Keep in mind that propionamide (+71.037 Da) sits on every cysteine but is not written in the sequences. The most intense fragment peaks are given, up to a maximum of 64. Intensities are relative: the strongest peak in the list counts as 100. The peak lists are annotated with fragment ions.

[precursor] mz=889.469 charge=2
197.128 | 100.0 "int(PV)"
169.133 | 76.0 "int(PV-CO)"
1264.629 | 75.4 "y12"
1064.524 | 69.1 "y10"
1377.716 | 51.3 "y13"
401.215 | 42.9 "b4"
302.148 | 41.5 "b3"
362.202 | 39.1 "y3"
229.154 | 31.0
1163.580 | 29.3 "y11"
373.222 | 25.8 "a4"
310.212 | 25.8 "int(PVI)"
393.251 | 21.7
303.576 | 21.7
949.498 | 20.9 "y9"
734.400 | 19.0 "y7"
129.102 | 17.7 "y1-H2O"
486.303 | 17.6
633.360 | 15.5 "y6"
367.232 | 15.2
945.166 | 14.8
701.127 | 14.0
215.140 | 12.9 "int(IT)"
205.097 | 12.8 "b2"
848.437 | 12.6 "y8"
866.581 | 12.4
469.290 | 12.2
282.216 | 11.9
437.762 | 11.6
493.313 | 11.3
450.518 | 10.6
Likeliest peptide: GFPVITVDTNTGTISQK
Match probability: 0.99
PTMs: none
Formula: C78H128N20O27
Calculated monoisotopic mass: 1776.9258 Da
Intensity explained: 77%
Backbone bonds with an ion: 11 of 16
Source protein: Aminopeptidase N (ANPEP, P79098)
Stretches of unproven order: G1-F2, G12-I14, S15-K17

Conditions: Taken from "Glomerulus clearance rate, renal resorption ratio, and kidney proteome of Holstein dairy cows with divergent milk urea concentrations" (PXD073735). Taxonomy: Bos taurus. Experimental condition: strain: German Holstein; material: kidney cortex and medulla; medium: total mixed ration, 15% crude protein. The proteins underwent trypsin digestion. Instrument = Q Exactive HF.